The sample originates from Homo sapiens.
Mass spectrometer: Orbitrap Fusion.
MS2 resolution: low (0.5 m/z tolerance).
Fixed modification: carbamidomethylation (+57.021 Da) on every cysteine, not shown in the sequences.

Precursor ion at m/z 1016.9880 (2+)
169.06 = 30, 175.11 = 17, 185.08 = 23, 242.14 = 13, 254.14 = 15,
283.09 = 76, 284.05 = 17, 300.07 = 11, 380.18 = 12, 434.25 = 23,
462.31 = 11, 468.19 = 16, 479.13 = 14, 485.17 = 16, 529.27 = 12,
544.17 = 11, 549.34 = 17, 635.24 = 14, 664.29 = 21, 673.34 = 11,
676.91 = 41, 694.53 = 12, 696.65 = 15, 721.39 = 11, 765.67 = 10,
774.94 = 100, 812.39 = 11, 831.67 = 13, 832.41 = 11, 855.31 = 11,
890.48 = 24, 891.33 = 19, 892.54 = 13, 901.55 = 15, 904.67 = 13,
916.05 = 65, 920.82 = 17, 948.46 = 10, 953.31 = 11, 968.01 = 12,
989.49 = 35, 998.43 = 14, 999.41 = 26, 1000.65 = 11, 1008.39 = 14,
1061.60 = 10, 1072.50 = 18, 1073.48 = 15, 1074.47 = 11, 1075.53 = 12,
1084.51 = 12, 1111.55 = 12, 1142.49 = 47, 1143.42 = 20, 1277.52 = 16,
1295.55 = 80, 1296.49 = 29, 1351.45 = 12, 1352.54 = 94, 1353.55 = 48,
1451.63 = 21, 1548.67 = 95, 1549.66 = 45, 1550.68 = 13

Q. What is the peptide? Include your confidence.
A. TTPANPVGPSGGMSDDDK[+8.0142]IR[+10.0083] 0.99

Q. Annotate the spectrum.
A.
y3 +K[+8.0142]IR[+10.0083]: 434.25
y4 +D: 549.34
y10: 1111.55
y12 +PS: 1295.55
y13 +G: 1352.54
y13^2: 676.91
y14 +V: 1451.63
y15 +P: 1548.67
y15^2: 774.94
y18^2 +PAN: 916.05
b3 +TTP: 300.07
b5 +AN: 485.17
y12-18: 1277.52
b5-17: 468.19
b8-17: 721.39
b15-18: 1351.45
a2: 175.11
y1 or b2-18: 185.08
y5 or b7-17: 664.29
y12 isotope: 1296.49
y13 isotope: 1353.55
y15 isotope: 1549.66

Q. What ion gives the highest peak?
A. Peak m/z 774.94 -> y15^2: the last 15 residues (PVGPSGGMSDDDKIR), charge 2+.